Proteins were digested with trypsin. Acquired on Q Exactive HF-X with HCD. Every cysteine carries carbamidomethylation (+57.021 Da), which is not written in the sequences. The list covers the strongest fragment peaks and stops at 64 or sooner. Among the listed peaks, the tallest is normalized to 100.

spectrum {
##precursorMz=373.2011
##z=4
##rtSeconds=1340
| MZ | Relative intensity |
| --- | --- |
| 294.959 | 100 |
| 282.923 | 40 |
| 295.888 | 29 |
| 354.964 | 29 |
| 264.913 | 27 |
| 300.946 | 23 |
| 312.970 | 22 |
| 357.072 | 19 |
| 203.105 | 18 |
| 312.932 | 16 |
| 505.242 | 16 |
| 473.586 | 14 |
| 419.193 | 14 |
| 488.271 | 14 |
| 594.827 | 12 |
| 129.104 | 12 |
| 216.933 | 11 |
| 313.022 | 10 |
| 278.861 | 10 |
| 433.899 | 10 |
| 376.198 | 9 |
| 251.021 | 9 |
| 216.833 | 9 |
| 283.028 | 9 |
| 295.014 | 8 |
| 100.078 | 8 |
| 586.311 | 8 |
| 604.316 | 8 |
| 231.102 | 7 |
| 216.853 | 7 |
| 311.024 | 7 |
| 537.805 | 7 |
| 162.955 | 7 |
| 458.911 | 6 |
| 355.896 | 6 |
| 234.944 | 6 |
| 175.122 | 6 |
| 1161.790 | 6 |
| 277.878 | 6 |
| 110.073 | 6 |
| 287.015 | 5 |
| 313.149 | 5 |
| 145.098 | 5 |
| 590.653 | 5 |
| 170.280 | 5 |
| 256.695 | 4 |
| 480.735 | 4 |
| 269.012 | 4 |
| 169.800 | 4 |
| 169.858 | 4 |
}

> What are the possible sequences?
ATENVKDKVESNR, very strong

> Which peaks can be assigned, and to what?
505.242 → y4
473.586 → y12^3
488.271 → y8^2
594.827 → y10^2
376.198 → y3
586.311 → y10-17^2
604.316 → y5
537.805 → y9^2
175.122 → y1
145.098 → a2